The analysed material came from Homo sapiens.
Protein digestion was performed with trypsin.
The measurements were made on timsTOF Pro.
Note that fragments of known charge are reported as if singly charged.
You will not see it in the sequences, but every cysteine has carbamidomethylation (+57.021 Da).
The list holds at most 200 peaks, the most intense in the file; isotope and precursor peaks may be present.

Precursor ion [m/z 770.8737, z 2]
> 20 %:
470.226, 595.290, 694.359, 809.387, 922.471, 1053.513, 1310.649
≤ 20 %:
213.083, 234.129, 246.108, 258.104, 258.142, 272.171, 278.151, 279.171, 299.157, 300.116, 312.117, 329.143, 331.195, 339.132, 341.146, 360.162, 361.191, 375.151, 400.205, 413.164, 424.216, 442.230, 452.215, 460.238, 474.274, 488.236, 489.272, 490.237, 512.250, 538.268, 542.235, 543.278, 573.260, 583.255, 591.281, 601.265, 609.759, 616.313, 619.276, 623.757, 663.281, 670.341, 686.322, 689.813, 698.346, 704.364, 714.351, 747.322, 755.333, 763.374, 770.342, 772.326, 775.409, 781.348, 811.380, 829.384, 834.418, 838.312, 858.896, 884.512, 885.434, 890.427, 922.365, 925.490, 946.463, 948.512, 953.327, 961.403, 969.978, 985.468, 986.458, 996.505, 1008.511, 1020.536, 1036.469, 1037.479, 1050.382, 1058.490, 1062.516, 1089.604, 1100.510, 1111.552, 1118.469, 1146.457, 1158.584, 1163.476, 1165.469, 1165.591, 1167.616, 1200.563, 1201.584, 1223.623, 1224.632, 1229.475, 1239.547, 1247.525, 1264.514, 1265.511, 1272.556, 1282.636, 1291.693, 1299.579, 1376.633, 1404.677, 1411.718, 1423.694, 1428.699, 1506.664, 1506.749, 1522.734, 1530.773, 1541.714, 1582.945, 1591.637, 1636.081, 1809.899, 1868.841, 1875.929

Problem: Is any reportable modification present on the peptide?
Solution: No, nothing to report.

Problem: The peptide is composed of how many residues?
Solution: Length: 14 residues.

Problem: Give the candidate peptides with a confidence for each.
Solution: ETSGLMLDVGPYMK
Estimated probability: 0.99

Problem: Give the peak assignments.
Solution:
m/z 246.108: internal TSG
m/z 278.151: y2+
m/z 300.116: b3-H2O+
m/z 360.162: internal MLD
m/z 375.151: b4+
m/z 460.238: a5+
m/z 470.226: b5-H2O+
m/z 488.236: b5+
m/z 538.268: y4+
m/z 591.281: a6+
m/z 595.290: y5+
m/z 601.265: b6-H2O+
m/z 619.276: b6+
m/z 694.359: y6+
m/z 714.351: b7-H2O+
m/z 809.387: y7+
m/z 829.384: b8-H2O+
m/z 922.471: y8+
m/z 946.463: b9+
m/z 985.468: b10-H2O+
m/z 1053.513: y9+
m/z 1223.623: y11+
m/z 1224.632: y11+ 13C
m/z 1310.649: y12+
m/z 1376.633: b13-H2O+

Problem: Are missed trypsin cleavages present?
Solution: No, none.

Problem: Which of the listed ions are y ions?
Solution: y2, y4, y5, y6, y7, y8, y9, y11 and y12.